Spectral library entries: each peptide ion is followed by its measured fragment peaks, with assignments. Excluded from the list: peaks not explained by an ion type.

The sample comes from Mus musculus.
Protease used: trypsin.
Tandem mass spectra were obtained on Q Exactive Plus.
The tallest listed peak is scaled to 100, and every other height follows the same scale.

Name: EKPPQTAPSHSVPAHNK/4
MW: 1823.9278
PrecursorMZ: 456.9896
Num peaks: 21
129.102 100 y1-H2O
130.086 15 y1-NH3
240.135 40 b2-H2O
261.156 37 y2
283.656 15 y5(2+)
306.158 15 int. PAH
323.173 28 int. PPQ
337.187 46 b3-H2O
398.217 28 y3
434.242 16 b4-H2O
445.238 26 y8(2+)
451.268 25 int. KPPQ
488.753 34 y9(2+)
528.275 17 b10-H2O(2+)
537.281 73 b10(2+)
562.301 37 b5-H2O
566.303 85 y5
572.800 25 y11(2+)
623.323 17 y12(2+)
663.356 18 b6-H2O
752.408 31 b7
Posterior probability: 99%

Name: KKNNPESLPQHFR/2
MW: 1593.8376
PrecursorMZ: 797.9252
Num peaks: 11
110.072 18 imm(H)
175.119 17 y1
257.197 21 b2
485.283 29 b4
684.357 39 y5
789.415 64 parent-NH3(2+)
884.469 18 y7
1013.509 14 y8
1110.568 100 y9
1224.618 22 y10
1338.658 28 y11
Posterior probability: 99%

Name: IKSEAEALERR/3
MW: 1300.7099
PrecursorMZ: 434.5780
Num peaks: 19
102.055 3 imm(E)
112.087 3 imm(R-NH3)
166.113 3 y2(2+)
175.119 18 y1
189.087 6 int. SE-CO
217.082 8 int. SE
288.120 3 int. SEA
322.696 9 y5(2+)
331.221 7 y2
396.882 7 y10(3+)
422.737 12 y7(2+)
487.257 6 y8(2+)
521.767 4 y9-H2O(2+)
530.774 100 y9(2+)
556.324 3 y4-NH3
586.310 7 y10-NH3(2+)
594.821 39 y10(2+)
627.363 3 y5-NH3
827.436 4 y7-NH3
Posterior probability: 99%

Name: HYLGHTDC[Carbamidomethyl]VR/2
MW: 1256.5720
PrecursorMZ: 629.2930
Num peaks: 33
110.072 100 imm(H)
136.076 9 imm(Y)
175.119 12 y1
249.159 4 int. YL-CO
273.134 77 a2
274.186 2 y2
277.155 2 int. YL
301.129 83 b2
394.178 5 y6(2+)
396.202 37 b3-H2O
413.684 4 y7-H2O(2+)
414.216 9 b3
422.690 9 y7(2+)
434.217 21 y3
471.234 6 b4
479.232 7 y8(2+)
492.700 2 b8(2+)
549.244 5 y4
551.760 3 y9-H2O(2+)
560.763 20 y9(2+)
580.301 3 a5
608.290 3 b5
620.287 12 parent-H2O(2+)
650.292 16 y5
787.351 14 y6
824.365 3 b7
826.359 2 y7-H2O
844.372 55 y7
939.449 3 y8-H2O
940.434 4 y8-NH3
957.456 91 y8
1103.487 2 y9-NH3
1120.520 34 y9
Posterior probability: 99%

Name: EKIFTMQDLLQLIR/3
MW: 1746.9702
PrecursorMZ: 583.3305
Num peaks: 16
175.119 37 y1
240.134 22 b2-H2O
288.202 26 y2
353.218 11 b3-H2O
371.227 11 b3
401.287 34 y3
500.287 10 b4-H2O
512.318 15 y4-NH3
529.345 89 y4
601.332 13 b5-H2O
642.429 100 y5
755.511 26 y6
870.542 43 y7
975.460 10 b8-H2O
993.467 19 b8
998.599 17 y8
Posterior probability: 99%